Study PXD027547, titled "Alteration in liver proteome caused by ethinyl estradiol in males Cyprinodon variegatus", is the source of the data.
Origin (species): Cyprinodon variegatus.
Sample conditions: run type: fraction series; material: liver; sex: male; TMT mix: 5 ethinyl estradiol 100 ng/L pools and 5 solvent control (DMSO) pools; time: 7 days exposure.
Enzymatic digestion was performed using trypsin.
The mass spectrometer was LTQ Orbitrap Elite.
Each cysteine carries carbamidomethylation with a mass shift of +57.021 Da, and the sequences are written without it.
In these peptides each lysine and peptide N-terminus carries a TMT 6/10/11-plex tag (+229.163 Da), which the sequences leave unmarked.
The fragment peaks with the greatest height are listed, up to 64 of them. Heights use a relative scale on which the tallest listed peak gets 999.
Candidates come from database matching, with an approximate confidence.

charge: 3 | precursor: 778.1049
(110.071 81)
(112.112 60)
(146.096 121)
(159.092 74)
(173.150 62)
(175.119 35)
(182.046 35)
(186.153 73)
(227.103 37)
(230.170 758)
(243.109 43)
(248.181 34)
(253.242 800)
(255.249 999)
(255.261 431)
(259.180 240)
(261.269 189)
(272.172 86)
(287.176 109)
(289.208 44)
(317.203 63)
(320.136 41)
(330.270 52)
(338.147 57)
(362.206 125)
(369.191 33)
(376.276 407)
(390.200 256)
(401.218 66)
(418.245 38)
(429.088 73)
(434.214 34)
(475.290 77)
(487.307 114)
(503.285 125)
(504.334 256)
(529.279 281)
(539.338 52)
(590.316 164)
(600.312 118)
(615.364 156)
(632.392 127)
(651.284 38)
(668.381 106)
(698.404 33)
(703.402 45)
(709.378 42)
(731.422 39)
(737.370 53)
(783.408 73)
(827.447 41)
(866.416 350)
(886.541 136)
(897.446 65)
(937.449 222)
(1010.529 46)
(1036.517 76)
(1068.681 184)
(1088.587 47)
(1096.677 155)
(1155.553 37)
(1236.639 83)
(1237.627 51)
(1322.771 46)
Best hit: SPDKPLPELNDEYK
Confidence: 0.99
Mods: only the fixed ones; Chemical formula: C97[13C]12H173N20[15N]3O32; Monoisotopic mass: 2331.2931 Da; Error: -0.1 ppm; Cleavages seen: 10 of 13; Taxon: Cyprinodon variegatus; Residues the ladder does not order: P2-D3, P5-L6, P7-E8
Fragment assignments: 376.276 -> y1, 539.338 -> y2, 668.381 -> y3, 783.408 -> y4, 897.446 -> y5, 1010.529 -> y6, 1236.639 -> y8, 317.203 -> b1, 529.279 -> b3, 886.541 -> b4, 1096.677 -> b6, 1322.771 -> b8, 289.208 -> a1, 1068.681 -> a6, 230.170 -> tag ion